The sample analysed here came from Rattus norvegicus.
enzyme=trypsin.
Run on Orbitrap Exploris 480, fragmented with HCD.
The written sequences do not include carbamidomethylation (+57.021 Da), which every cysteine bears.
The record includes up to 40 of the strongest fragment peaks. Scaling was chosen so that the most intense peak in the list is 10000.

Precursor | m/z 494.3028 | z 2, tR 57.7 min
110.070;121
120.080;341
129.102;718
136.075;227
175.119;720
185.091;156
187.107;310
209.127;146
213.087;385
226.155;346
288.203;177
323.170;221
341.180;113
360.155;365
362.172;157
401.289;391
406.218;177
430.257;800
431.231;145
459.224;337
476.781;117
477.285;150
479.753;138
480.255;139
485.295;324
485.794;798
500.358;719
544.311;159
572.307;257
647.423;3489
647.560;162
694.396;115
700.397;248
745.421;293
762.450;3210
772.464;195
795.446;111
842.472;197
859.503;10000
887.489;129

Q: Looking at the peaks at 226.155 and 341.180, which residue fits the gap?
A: Gap of 115.025 observed, consistent with residue mass 115.027 for aspartate (D).

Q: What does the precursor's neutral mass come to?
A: Subtract 1.00728 from the m/z and multiply the result by 2: 986.591 Da.

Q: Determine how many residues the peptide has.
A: A total of 8 residues.

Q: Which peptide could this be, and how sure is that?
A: KPDFVLIR - high

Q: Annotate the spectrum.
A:
| m/z | ion |
|---|---|
| 175.119 | y1 |
| 288.203 | y2 |
| 401.289 | y3 |
| 500.358 | y4 |
| 647.423 | y5 |
| 762.450 | y6 |
| 859.503 | y7 |
| 430.257 | y7^2 |
| 226.155 | b2 |
| 341.180 | b3 |
| 700.397 | b6 |
| 745.421 | y6-NH3 |
| 842.472 | y7-NH3 |
| 209.127 | b2-NH3 |
| 323.170 | b3-H2O |
| 485.295 | prec-H2O^2 |
| 485.794 | prec-NH3^2 |
| 185.091 | int PD-CO |
| 213.087 | int PD |
| 360.155 | int PDF |
| 362.172 | int DFV |
| 459.224 | int PDFV |
| 572.307 | int PDFVL |
| 120.080 | imm(F) |

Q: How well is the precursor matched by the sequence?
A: The error is -0.3 ppm, given a calculated m/z of 494.3029.

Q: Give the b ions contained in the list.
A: b2, b3 and b6.

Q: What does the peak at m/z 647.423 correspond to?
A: For m/z 647.423, the assignment is y5: the last 5 residues (FVLIR), charge 1+.